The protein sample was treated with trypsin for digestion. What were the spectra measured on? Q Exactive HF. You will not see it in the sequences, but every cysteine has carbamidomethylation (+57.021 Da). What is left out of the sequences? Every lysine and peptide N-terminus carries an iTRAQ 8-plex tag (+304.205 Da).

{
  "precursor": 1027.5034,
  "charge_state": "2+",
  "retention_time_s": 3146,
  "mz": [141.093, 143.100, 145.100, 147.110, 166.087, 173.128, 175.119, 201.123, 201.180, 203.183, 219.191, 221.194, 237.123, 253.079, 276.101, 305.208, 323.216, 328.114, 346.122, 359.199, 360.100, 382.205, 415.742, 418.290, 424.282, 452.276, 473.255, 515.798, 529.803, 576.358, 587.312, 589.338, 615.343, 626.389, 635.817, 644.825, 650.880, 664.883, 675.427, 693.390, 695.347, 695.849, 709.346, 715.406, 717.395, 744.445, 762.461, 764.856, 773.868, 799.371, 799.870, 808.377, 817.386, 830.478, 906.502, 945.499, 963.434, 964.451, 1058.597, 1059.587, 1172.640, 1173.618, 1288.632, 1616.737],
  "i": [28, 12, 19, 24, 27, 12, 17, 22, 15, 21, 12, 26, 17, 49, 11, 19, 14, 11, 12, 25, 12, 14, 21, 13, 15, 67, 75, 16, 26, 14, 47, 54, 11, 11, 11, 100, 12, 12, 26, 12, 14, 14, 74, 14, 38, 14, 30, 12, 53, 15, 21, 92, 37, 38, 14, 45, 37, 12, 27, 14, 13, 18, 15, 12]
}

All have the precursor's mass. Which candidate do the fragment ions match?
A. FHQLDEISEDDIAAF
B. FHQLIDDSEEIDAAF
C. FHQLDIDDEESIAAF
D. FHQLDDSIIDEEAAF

C
How many b and y ions does each candidate match? 8 for A, 10 for B, 15 for C and 7 for D.

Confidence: 99%
Labelled peaks: 644.825 is b8^2+, 808.377 is b11-H2O^2+, 709.346 is b9^2+, 452.276 is b1, 589.338 is b2, 773.868 is b10^2+, 587.312 is b7^2+, 945.499 is b5, 717.395 is b3, 830.478 is b4, 817.386 is b11^2+, 1058.597 is b6, 166.087 is y1, 201.123 is int(SI), 1173.618 is b7, 237.123 is y2, 424.282 is a1, 1288.632 is b8, 764.856 is b10-H2O^2+, 173.128 is int(SI-CO), 1616.737 is b11-NH3, 360.100 is int(DDE), 346.122 is int(EES), 328.114 is int(EES-H2O), 635.817 is b8-H2O^2+